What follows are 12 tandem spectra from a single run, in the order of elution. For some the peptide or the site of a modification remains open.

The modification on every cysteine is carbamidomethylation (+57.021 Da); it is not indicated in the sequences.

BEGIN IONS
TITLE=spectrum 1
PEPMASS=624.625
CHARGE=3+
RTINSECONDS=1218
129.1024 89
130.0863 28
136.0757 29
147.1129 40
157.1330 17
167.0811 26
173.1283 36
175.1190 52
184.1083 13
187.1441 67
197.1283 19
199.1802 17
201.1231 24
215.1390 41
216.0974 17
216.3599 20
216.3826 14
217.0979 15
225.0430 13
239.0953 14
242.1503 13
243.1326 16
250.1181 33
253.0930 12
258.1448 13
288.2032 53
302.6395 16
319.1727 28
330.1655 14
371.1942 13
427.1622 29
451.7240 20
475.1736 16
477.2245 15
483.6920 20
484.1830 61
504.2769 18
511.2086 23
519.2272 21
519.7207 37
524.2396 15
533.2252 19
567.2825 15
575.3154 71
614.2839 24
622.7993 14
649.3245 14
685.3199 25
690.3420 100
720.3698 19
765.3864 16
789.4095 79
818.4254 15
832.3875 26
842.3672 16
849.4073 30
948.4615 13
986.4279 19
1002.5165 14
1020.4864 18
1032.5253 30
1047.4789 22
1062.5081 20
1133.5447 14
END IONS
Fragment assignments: y1 = 175.1190; y2 = 288.2032; int SEI = 330.1655; b7-NH3^2 = 427.1622; b8-H2O^2 = 483.6920; b8-NH3^2 = 484.1830; y4 = 504.2769; b9-H2O^2 = 533.2252; y5 = 575.3154; y12^2 = 685.3199; y6 = 690.3420; y7 = 789.4095; y9 = 1002.5165
Top hit: QMDKN[Deamidated]HDNVVDASEIR
Confidence: 0.80
Not ruled out: QMDKNHDN[Deamidated]VVDASEIR 0.10
The doubt is over which residue is modified.

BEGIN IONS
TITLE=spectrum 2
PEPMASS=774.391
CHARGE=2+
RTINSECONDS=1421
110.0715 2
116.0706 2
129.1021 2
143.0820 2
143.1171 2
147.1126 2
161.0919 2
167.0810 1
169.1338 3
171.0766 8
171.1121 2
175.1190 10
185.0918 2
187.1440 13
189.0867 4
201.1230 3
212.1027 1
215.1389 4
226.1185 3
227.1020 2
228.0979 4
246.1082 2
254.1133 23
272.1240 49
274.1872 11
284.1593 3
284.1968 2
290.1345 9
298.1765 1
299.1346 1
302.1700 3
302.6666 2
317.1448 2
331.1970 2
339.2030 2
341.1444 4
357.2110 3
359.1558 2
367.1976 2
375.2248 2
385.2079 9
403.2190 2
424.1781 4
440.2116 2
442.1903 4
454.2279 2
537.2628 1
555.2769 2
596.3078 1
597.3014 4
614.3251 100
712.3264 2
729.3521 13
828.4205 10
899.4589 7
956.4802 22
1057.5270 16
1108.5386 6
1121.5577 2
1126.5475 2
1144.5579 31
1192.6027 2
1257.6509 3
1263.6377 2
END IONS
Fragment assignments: int AV-CO = 143.1171; a2 = 161.0919; b2-H2O = 171.0766; int AV = 171.1121; y1 = 175.1190; int TI-CO = 187.1440; b2 = 189.0867; int IS = 201.1230; int PN = 212.1027; int TI = 215.1389; int STG-H2O = 228.0979; int STG = 246.1082; b3-H2O = 272.1240; y2 = 274.1872; int TIS-H2O = 284.1593; b3 = 290.1345; int TIS = 302.1700; int STGA = 317.1448; int PNE = 341.1444; a4 = 375.2248; b4-H2O = 385.2079; b4 = 403.2190; int PNEV = 440.2116; y5-NH3 = 597.3014; y5 = 614.3251; y6-NH3 = 712.3264; y6 = 729.3521; y7 = 828.4205; y8 = 899.4589; y9 = 956.4802; y10 = 1057.5270; b12-H2O = 1126.5475; b12 = 1144.5579; y12 = 1257.6509
Top hit: STTISTGAVDPNEVR as its M+1 isotope
Confidence: 0.99
Chemical formula: C63H107N19O26
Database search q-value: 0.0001

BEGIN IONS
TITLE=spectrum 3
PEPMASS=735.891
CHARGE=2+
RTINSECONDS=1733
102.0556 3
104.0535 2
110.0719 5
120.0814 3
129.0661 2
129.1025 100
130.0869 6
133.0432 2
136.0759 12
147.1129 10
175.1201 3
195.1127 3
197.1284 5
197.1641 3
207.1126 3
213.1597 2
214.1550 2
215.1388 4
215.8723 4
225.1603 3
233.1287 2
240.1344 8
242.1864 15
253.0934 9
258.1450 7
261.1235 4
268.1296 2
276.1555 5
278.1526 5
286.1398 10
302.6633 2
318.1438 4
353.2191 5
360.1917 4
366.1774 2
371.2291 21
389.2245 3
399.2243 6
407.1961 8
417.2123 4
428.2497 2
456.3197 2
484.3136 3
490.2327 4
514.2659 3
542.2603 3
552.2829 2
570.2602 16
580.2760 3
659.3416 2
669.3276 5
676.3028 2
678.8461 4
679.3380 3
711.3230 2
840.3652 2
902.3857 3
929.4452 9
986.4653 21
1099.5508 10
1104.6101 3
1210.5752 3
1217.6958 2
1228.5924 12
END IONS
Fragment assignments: Imm-E = 102.0556; Imm-M = 104.0535; y1-H2O = 129.1025; y1-NH3 = 130.0869; Imm-Y = 136.0759; y1 = 147.1129; b2-NH3 = 225.1603; int PY-CO = 233.1287; b2 = 242.1864; y2-H2O = 258.1450; int PY = 261.1235; y2 = 276.1555; int GPY = 318.1438; b3-H2O = 353.2191; int PYV = 360.1917; b3 = 371.2291; y3 = 407.1961; int GPYV = 417.2123; int KEIG = 428.2497; a4 = 456.3197; b4 = 484.3136; y4 = 570.2602; y5 = 669.3276; y11^2 = 678.8461; y7 = 929.4452; y8 = 986.4653; y9 = 1099.5508; y10-H2O = 1210.5752; y10 = 1228.5924
Top hit: LKEIGPYVYMEK as its M+1 isotope
Confidence: 0.99
Chemical formula: C69H108N14O19S
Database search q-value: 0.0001

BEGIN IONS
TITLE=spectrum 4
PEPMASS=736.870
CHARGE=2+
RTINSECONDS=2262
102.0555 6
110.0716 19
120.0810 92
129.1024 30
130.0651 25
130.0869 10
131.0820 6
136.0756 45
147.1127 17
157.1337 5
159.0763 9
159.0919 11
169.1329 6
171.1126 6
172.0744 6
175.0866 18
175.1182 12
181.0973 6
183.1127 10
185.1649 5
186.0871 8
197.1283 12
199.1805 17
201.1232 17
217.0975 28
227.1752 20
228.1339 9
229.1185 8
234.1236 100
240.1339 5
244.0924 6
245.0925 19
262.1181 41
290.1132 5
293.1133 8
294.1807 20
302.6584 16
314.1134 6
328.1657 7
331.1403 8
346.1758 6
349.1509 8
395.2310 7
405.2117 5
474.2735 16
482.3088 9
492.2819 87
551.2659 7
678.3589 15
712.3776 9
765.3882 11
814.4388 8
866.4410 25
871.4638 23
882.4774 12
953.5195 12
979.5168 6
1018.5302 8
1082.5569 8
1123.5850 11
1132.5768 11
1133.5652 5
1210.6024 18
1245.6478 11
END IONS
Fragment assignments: Imm-F = 120.0810; y1-H2O = 129.1024; y1-NH3 = 130.0869; y1 = 147.1127; Imm-W = 159.0919; int SI-H2O = 183.1127; int SI = 201.1232; a2 = 234.1236; b2-NH3 = 245.0925; b2 = 262.1181; y2 = 294.1807; int PTF-H2O = 328.1657; b3-H2O = 331.1403; int PTF = 346.1758; b3 = 349.1509; y3 = 395.2310; y4-H2O = 474.2735; y4 = 492.2819; y5 = 678.3589; y6 = 765.3882; y7 = 866.4410; y8 = 979.5168; y10 = 1123.5850; y11 = 1210.6024
Top hit: NFSGSITSWPTFK as its M+1 isotope
Confidence: 0.90
Chemical formula: C69H98N16O20
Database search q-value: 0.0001

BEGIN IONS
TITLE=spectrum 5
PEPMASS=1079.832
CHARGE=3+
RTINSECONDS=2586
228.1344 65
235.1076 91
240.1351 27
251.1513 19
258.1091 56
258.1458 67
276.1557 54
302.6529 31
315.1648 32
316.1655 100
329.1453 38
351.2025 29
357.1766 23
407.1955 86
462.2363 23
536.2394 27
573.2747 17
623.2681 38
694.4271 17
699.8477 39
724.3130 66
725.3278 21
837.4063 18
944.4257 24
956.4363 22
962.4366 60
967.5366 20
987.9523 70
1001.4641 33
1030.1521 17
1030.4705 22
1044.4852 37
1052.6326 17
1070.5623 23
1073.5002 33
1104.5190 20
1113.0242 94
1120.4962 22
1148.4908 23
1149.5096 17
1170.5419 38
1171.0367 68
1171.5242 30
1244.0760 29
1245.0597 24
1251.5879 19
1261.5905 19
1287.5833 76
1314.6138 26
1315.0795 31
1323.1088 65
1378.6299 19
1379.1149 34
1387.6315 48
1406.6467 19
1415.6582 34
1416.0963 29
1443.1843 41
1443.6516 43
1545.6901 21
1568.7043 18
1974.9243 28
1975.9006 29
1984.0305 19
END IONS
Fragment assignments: int VQ = 228.1344; b2 = 235.1076; int HL = 251.1513; int QE = 258.1091; y2-H2O = 258.1458; y2 = 276.1557; int SVQ = 315.1648; b3-H2O = 316.1655; int QEA = 329.1453; int VQE = 357.1766; y3 = 407.1955; b4 = 462.2363; y4 = 536.2394; b5-H2O = 573.2747; y5 = 623.2681; y11^2 = 699.8477; y6 = 724.3130; y7 = 837.4063; y16^2 = 944.4257; y17^2 = 987.9523; y18^2 = 1044.4852; p-NH3^3 = 1073.5002; y19-NH3^2 = 1104.5190; y19^2 = 1113.0242; b10 = 1148.4908; y20^2 = 1170.5419; y20^2 13C = 1171.0367; y21^2 = 1244.0760; b11 = 1261.5905; y22^2 = 1287.5833; y23-NH3^2 = 1314.6138; y23^2 = 1323.1088; y24-H2O^2 = 1378.6299; y24-NH3^2 = 1379.1149; y24^2 = 1387.6315; b25-NH3^2 = 1406.6467; y17 = 1974.9243
Top hit: FSVQEASFDHLSGSESELREYITSEMEK as its M+2 isotope
Confidence: 0.99
Chemical formula: C139H211N35O52S
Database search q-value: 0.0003

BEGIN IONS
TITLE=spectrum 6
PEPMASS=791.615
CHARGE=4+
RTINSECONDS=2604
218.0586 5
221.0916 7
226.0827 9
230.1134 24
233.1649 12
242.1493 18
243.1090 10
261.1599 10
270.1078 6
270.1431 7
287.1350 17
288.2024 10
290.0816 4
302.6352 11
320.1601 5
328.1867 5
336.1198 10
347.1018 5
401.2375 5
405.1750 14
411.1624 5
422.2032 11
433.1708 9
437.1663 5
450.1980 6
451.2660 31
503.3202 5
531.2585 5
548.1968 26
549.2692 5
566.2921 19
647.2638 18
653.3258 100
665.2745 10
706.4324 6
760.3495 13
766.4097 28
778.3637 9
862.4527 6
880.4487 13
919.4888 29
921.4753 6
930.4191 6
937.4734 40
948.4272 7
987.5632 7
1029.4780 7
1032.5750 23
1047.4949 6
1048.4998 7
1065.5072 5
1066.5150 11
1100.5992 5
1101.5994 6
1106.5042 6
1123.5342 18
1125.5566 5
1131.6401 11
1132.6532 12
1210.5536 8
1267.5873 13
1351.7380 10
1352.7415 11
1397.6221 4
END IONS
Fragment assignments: int GC = 218.0586; int GY = 221.0916; int IQ = 242.1493; int QN = 243.1090; b3-H2O = 270.1078; y2 = 288.2024; int CE = 290.0816; int DVL = 328.1867; int GYD = 336.1198; int GCE = 347.1018; int VLST = 401.2375; b4-H2O = 433.1708; int TGYD = 437.1663; y3 = 451.2660; b5-H2O = 548.1968; y4-NH3 = 549.2692; y4 = 566.2921; b6-H2O = 647.2638; y5 = 653.3258; b6 = 665.2745; b7-H2O = 760.3495; y6 = 766.4097; b7 = 778.3637; y7 = 880.4487; y8 = 937.4734; b9-H2O = 948.4272; b10-H2O = 1047.4949; y9-H2O = 1048.4998; b10 = 1065.5072; y9 = 1066.5150; y10-NH3 = 1106.5042; y10 = 1123.5342; y11 = 1210.5536; y12 = 1267.5873
Top hit: ETGYDVLSTVIQNQGCEGSGEGNISDYIR as its M+2 isotope
Confidence: 0.98
Chemical formula: C131H205N37O52S
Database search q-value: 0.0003

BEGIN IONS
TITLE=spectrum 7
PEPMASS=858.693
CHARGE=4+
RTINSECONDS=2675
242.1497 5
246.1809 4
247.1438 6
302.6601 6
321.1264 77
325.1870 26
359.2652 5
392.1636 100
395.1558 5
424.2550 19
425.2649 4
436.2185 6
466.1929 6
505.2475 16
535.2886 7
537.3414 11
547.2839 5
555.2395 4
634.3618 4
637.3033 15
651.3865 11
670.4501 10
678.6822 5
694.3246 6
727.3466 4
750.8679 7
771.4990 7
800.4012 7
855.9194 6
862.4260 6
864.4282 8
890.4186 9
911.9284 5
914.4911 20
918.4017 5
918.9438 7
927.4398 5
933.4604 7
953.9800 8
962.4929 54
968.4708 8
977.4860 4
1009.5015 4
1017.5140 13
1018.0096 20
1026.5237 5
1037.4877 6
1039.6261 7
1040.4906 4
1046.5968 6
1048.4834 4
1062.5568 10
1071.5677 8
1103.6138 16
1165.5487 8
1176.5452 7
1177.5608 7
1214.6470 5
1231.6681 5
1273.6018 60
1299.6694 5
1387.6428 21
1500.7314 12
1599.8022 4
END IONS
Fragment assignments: y2 = 246.1809; y3 = 359.2652; b6-NH3 = 555.2395; y6 = 670.4501; y7 = 771.4990; b17^2 = 927.4398; b18-NH3^2 = 968.4708; y10 = 1046.5968; y11 = 1103.6138; y12-NH3 = 1214.6470; y12 = 1231.6681; y24-H2O^2 = 1299.6694
Top hit: QVDSAAELFQHLQSGQNVFVQGGAM[Oxidation]TPTILVK as its M+2 isotope
Confidence: 0.85
Chemical formula: C151H241N41O48S
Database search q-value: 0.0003

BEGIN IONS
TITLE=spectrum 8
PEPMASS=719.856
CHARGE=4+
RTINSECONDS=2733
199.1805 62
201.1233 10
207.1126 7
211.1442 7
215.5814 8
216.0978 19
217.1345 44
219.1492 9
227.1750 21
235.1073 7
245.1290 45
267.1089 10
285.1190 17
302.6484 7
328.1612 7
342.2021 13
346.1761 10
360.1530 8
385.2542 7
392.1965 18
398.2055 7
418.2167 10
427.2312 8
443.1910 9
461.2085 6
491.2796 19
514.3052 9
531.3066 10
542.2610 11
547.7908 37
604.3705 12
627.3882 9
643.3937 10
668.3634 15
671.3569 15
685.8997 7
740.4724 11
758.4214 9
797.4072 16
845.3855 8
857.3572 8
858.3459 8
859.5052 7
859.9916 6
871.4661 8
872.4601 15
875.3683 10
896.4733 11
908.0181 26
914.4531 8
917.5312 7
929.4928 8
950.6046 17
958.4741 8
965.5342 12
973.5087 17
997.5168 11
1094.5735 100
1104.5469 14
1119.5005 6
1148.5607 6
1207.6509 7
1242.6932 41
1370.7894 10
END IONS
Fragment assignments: b4 = 360.1530; int PFF = 392.1965; y3 = 418.2167; y4 = 531.3066; y9^2 = 547.7908; y5 = 668.3634; y6 = 797.4072; b9-H2O = 857.3572; b9-NH3 = 858.3459; b9 = 875.3683; y7 = 896.4733; y8 = 997.5168; y9 = 1094.5735; b11 = 1119.5005; y10 = 1207.6509
Top hit: STGNSEEGIPFFVNTSIPTVEHLGWR as its M+2 isotope
Confidence: 0.70
Not ruled out: STGNSEEGIPFFVN[Deamidated]TSIPTVEHLGWR as its M+1 isotope 0.15
The extra dalton could be deamidation or an isotope peak.

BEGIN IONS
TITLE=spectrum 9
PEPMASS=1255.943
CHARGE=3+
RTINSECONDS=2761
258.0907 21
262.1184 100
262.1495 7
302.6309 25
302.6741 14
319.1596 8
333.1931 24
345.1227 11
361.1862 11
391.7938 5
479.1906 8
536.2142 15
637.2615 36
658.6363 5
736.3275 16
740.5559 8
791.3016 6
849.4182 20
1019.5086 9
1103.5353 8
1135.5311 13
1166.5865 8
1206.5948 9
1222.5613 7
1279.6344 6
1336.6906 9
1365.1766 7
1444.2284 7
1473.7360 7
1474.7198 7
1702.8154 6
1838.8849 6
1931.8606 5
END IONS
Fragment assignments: int PC = 258.0907; b3 = 262.1184; y3 = 319.1596; a4 = 333.1931; int PCS = 345.1227; b4 = 361.1862; y4 = 479.1906; y5 = 536.2142; y6 = 637.2615; y7 = 736.3275; y8 = 849.4182; y10 = 1019.5086; y11 = 1166.5865; y13 = 1336.6906; y14 = 1473.7360; y32^2 = 1702.8154; y17 = 1838.8849
Top hit: GGFVPCSSSSANTTPIHLIYSDHGLFGILVTGCDGK as its M+1 isotope
Confidence: 0.90
Chemical formula: C165H254N44O53S2
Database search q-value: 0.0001

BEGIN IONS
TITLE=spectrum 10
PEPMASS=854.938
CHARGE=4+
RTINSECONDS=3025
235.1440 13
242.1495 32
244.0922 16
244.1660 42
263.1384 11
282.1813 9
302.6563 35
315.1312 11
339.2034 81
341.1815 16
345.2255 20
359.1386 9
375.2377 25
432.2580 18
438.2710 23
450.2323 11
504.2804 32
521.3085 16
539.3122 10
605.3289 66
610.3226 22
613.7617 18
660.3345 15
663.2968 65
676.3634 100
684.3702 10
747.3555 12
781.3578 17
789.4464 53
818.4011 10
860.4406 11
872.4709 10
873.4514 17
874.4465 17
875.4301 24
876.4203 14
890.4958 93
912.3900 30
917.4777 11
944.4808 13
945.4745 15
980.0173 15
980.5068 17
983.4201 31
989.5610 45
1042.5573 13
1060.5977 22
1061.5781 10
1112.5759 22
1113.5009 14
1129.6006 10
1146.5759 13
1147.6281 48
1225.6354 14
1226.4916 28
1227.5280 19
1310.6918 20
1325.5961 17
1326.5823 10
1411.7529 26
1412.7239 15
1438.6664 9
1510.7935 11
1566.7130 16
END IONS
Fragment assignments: int LQ = 242.1495; int EN = 244.0922; int AEN = 315.1312; int LQP = 339.2034; y3 = 375.2377; b4 = 432.2580; int VLQP = 438.2710; y4 = 504.2804; y5 = 605.3289; b11^2 = 613.7617; b12^2 = 663.2968; y6 = 676.3634; b7 = 781.3578; y7 = 789.4464; y8-H2O = 872.4709; y8-NH3 = 873.4514; y8 = 890.4958; b8 = 912.3900; y18-H2O^2 = 980.0173; y18-NH3^2 = 980.5068; b9 = 983.4201; y9 = 989.5610; y10 = 1060.5977; y11-H2O = 1129.6006; y11 = 1147.6281; y12 = 1310.6918; b12 = 1325.5961; y13 = 1411.7529; b13 = 1438.6664; y14 = 1510.7935; b14 = 1566.7130
Top hit: KGFVSDM[Oxidation]MAENVLQPLQVTYSAVTLATETVR as its M+2 isotope
Confidence: 0.80
Not ruled out: KGFVSDMM[Oxidation]AENVLQPLQVTYSAVTLATETVR as its M+2 isotope 0.15
The doubt is over which residue is modified.

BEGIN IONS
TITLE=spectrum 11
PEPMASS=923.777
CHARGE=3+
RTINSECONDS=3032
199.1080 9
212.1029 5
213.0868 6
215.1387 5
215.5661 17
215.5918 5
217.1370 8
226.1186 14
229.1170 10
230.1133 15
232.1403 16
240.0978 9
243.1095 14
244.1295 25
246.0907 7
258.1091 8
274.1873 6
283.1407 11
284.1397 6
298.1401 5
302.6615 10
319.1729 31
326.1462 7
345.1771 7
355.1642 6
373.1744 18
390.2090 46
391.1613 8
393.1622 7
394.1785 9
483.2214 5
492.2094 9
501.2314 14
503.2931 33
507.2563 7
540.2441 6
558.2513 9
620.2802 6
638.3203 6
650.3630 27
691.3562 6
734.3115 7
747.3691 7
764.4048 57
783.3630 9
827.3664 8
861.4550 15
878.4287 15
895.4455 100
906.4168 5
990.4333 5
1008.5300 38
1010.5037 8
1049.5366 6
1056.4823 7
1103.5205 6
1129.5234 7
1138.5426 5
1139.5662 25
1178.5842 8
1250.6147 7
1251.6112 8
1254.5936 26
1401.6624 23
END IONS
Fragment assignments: int QT-H2O = 212.1029; b3-H2O = 226.1186; int VE = 229.1170; int QT = 230.1133; y2 = 232.1403; int EQ-H2O = 240.0978; int NQ = 243.1095; b3 = 244.1295; int MN = 246.0907; int EQ = 258.1091; int QGP = 283.1407; y3 = 319.1729; a4 = 345.1771; b4-H2O = 355.1642; b4 = 373.1744; y4 = 390.2090; int QFD = 391.1613; int MNF = 393.1622; b5-H2O = 483.2214; int TQFD = 492.2094; b5 = 501.2314; y5 = 503.2931; b6-H2O = 540.2441; b6 = 558.2513; y6 = 650.3630; y7 = 764.4048; b8 = 783.3630; b9-H2O = 878.4287; y8 = 895.4455; y9 = 1008.5300; b11 = 1138.5426; y10 = 1139.5662; y11 = 1254.5936; y12 = 1401.6624
Top hit: SGVEQGPQINQTQFDMIMNFIASGR as its M+1 isotope
Confidence: 0.99
Chemical formula: C118H186N34O39S2
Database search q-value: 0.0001

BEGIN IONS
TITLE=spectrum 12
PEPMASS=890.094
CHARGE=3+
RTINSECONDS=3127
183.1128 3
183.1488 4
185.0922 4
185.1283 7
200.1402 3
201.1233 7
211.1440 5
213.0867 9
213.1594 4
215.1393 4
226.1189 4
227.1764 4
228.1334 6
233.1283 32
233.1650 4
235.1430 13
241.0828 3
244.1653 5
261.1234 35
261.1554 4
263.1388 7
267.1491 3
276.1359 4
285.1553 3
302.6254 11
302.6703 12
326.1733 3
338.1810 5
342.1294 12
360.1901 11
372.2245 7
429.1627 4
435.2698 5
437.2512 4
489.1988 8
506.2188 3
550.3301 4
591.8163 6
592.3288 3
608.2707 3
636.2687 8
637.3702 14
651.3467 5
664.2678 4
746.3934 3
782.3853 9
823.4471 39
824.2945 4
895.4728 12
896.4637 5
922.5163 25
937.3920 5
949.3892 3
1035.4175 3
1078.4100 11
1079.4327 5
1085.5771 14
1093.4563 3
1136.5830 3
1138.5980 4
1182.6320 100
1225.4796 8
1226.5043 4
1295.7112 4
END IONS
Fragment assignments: int SL-H2O = 183.1128; int IP-CO = 183.1488; int SP = 185.0922; int SL = 201.1233; int IP = 211.1440; int PD = 213.0867; int LV = 213.1594; int PY-CO = 233.1283; a2 = 235.1430; int PY = 261.1234; b2 = 263.1388; y2 = 338.1810; int PDE = 342.1294; int PYV = 360.1901; int ESPD = 429.1627; y3 = 437.2512; int PDEF = 489.1988; y4 = 550.3301; y9^2 = 591.8163; int PDEFF = 636.2687; y5 = 637.3702; y6 = 823.4471; y7 = 922.5163; b8 = 949.3892; b9 = 1078.4100; y8 = 1085.5771; y9 = 1182.6320; b10 = 1225.4796; y10 = 1295.7112
Top hit: YVEEESPDEFFIPYVWSLVYR as its M+1 isotope
Confidence: 0.99
Chemical formula: C129H175N25O37
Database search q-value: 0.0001

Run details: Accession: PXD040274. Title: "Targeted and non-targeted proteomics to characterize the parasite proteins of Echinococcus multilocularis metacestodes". Organism(s): Echinococcus multilocularis. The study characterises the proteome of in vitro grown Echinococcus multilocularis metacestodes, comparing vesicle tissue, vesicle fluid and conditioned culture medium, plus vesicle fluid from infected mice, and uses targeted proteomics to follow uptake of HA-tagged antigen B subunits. Experimental condition: material: metacestode vesicle tissue; method: nanoLC C18, Q Exactive, data-dependent label-free. Protein digestion was performed with trypsin. Tandem mass spectra were obtained by HCD.